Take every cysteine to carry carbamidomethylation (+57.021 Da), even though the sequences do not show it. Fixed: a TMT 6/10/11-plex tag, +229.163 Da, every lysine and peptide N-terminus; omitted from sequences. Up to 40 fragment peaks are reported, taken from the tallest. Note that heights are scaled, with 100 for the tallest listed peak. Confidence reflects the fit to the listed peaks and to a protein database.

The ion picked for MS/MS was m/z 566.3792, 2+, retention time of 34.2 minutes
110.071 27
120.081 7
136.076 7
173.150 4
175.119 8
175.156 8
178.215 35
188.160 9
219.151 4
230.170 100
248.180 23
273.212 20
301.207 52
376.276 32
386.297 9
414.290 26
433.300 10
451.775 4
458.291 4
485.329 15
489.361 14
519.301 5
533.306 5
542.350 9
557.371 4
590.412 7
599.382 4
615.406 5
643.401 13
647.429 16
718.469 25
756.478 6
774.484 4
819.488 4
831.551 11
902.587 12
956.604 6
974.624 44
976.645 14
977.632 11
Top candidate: AIAGTLK, probability 99%
Mods: only the fixed ones; Chemical formula: C46[13C]8H96N10[15N]2O13; Theoretical neutral mass: 1130.7429 Da; Intensity explained: 59%; Bond coverage: 6 of 6; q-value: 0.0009; Neutral mass: 1130.744 Da; Peptide ends: one end was not made by the enzyme; Order not shown by the fragments: none
Fragment annotation: {"y1": 376.276, "y2": 489.361, "y3": 590.412, "y4": 647.429, "y5": 718.469, "y6": 831.551, "b1": 301.207, "b2": 414.290, "b3": 485.329, "b4": 542.350, "b5": 643.401, "b6": 756.478, "a1": 273.212, "a2": 386.297, "a5": 615.406, "prec-H2O 2+": 557.371, "whole tag": 230.170}

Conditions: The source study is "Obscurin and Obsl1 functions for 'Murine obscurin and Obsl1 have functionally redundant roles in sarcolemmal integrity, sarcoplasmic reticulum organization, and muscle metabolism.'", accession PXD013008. The sample originates from Mus musculus. Recorded for this sample: run type: fraction series; material: soleus muscle. Proteins were digested with trypsin. MS/MS on LTQ Orbitrap Elite, fragmentation by HCD.